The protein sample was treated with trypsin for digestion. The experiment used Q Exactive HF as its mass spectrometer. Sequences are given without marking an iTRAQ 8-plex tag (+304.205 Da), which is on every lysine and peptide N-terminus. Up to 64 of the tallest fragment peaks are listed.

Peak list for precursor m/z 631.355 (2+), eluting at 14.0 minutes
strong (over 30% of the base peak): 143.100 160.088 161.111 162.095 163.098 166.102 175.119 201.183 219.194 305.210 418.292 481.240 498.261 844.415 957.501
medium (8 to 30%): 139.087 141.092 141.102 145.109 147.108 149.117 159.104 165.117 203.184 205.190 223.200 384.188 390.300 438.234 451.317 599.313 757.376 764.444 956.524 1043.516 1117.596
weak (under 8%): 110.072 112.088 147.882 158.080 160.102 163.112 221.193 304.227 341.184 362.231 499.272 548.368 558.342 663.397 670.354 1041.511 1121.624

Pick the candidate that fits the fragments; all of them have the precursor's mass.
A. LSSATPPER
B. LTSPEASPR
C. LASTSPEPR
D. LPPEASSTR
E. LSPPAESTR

Selected: A, LSSATPPER. Looking at matched b and y ions, we get 9 for A, 3 for B, 5 for C, 3 for D and 4 for E.

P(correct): 0.99
Explained peaks: 112.088: Imm-R-NH3 | 175.119: y(1) | 305.210: whole tag | 384.188: y(3)-NH3 | 390.300: a(1) | 418.292: b(1) | 481.240: y(4)-NH3 | 498.261: y(4) | 599.313: y(5) | 663.397: b(4) | 670.354: y(6) | 757.376: y(7) | 764.444: b(5) | 844.415: y(8)